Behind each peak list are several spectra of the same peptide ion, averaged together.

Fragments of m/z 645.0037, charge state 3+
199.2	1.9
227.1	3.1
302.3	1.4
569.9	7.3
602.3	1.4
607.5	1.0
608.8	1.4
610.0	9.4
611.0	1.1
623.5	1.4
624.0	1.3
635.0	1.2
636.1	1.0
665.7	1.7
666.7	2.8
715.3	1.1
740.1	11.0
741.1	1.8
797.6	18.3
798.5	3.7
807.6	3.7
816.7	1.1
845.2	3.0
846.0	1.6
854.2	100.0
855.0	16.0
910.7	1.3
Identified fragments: y_10 2+ at 610.0 | y_11 2+ +I at 666.7 | y_12 2+ +F at 740.1 | y_13 2+ +D at 797.6 | y_14 2+ +I at 854.2 | y_14 3+ at 569.9 | b_2 +LI at 227.1 | b_14-H2O 2+ at 807.6
Suggested sequence: LIIDFIPNHTSDKHPW
Certainty: probable
Modified residues: none
Chemical formula: C91H133N23O24
Matched intensity: 78%
Protein match: Amino acid transporter heavy chain SLC3A1 (Slc3a1, Q64319)
Residues: 204-219
Taxon: Rattus norvegicus

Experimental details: Sample source (organism): Rattus norvegicus. Frag. method: CID. Fragments were measured at unit resolution, so match them within 0.5 m/z.